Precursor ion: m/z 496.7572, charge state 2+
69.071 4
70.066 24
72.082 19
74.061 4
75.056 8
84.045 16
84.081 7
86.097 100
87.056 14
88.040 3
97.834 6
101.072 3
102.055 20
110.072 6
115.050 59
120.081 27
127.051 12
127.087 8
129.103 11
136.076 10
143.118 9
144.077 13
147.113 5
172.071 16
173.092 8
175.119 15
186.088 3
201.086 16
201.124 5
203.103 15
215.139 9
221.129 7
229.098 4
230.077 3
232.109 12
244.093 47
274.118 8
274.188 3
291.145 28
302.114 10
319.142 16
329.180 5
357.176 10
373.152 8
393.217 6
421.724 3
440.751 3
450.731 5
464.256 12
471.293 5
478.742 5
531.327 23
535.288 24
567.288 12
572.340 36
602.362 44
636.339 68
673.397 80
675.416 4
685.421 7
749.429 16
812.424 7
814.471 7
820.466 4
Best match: (+43.01)-AEITAAM(+15.99)VK (85%)
Formula: C41H73N11O15S | Theoretical neutral mass: 991.5008 Da | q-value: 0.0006 | From protein: Elongation factor Ts (tsf, O82851) | Species: Pseudomonas aeruginosa | Measured neutral mass: 991.500 Da | Order taken from the database: M7-V8
Assignments: 86.097: L/I immonium; 636.339: y6; 115.050: b1; 244.093: b2; 572.340: y6-CH4SO; 535.288: y5; 102.055: E immonium; 72.082: V immonium; 749.429: y7; 84.045: E-H2O immonium; 87.056: a1; 464.256: y4; 129.103: y1-H2O; 357.176: b3; 685.421: y7-CH4SO; 84.081: K-NH3 immonium; 814.471: y8-CH4SO; 393.217: y3; 471.293: y5-CH4SO; 329.180: a3; 147.113: y1; 74.061: T immonium

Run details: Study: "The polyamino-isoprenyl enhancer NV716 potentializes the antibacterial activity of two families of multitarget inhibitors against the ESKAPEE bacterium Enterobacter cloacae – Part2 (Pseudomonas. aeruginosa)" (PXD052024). The material is from Pseudomonas aeruginosa BWHPSA046. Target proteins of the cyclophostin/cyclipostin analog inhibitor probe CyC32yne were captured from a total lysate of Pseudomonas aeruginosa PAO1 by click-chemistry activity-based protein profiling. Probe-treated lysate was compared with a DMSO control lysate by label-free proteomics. Experimental condition: strain: PAO1; material: total cell lysate; extract: streptavidin enrichment of desthiobiotin-clicked proteins. Digestion of the proteins employed trypsin. The instrument used was Q Exactive Plus. Fragments with a clear isotope pattern were recalculated as singly charged ions.